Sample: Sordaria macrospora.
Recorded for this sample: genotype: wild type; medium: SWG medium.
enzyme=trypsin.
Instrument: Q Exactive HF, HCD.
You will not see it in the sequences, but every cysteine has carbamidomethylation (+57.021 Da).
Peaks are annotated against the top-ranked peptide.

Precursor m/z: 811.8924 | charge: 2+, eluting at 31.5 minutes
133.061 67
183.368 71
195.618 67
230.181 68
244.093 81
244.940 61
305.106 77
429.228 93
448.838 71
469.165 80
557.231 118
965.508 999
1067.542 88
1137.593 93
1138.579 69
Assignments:
y9	965.51
y11 +AT	1137.59
b2 +DQ	244.09
b5 +QNA	557.23
b4-NH3	469.17
Proposed sequence: DQQNATPGTSSTLFR
ID confidence: 90%
Modifications: none | Elemental formula: C67H107N21O26 | Calculated monoisotopic mass: 1621.7696 Da | Mass error: +0.4 ppm | Explained intensity: 65% | Bonds covered: 4 of 14 | Organism: Sordaria macrospora | Order not fixed by the main ion series: D1-Q2, Q3-N4, P7-R15